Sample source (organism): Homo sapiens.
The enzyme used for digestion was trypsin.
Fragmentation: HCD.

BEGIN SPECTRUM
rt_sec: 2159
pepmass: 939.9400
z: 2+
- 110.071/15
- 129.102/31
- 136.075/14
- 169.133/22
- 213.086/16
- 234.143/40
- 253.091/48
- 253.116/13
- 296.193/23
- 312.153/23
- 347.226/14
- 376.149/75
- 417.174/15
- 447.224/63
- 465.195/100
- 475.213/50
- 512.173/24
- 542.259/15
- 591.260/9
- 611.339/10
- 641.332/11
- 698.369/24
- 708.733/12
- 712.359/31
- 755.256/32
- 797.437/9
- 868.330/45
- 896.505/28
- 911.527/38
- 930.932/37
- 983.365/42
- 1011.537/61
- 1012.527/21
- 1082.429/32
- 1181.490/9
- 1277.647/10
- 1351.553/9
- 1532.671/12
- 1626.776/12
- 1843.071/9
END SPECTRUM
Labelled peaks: 234.143 -> y2 +SK | 347.226 -> y3 +I | 611.339 -> y5 +TY | 698.369 -> y6 +S | 797.437 -> y7 +V | 896.505 -> y8 +V | 1011.537 -> y9 +N[+0.9840] | 1626.776 -> y15 | 253.091 -> b2 +HD | 512.173 -> b5 +SGD | 755.256 -> b7 +QD | 868.330 -> b8 +I | 983.365 -> b9 +N[+0.9840] | 1082.429 -> b10 +V | 1181.490 -> b11 +V | 591.260 -> b11++ | 129.102 -> y1-H2O | 1351.553 -> b13-H2O | 930.932 -> prec-H2O++ | 110.071 -> immonium H | 136.075 -> immonium Y
Peptide call: HDSGDQDIN[+0.9840]VVSTYISK (very strong, 99%)
Modifications: deamidation on N9 | Formula: C79H123N21O32 | Calculated monoisotopic mass: 1877.8643 Da | Explained intensity: 49% | Backbone bonds with an ion: 10 of 16 | Protein: 5'-nucleotidase (NT5E, P21589) | Location: 518-534 | Organism: Homo sapiens | Order taken from the database: H1-D2, S3-D5, Q6-D7, T13-Y14, S16-K17